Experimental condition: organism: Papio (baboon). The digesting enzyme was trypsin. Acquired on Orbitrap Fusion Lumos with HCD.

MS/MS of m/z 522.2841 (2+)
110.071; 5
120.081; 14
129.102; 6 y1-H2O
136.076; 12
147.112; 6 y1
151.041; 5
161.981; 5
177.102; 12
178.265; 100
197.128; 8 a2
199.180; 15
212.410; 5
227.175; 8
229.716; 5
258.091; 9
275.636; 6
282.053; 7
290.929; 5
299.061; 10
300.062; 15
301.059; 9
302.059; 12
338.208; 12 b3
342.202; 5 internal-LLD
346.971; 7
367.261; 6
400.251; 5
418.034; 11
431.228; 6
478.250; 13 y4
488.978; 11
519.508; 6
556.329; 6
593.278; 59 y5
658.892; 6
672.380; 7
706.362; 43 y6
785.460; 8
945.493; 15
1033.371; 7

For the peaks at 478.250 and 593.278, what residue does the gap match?
Difference 115.028, in line with aspartate (D) (residue mass 115.027).

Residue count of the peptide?
Peptide length = 9 residues.

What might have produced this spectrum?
{"(pyro)-QLLLDTTEK": "99%"}

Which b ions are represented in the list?
b3.

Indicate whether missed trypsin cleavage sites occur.
No, none.

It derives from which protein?
Spectrin beta chain (SPTBN2, A0A096MRI4, Papio anubis), residues 1901 to 1909.

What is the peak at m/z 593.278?
The annotation at m/z 593.278 is y5, which stands for the last 5 residues (DTTEK), charge 1+.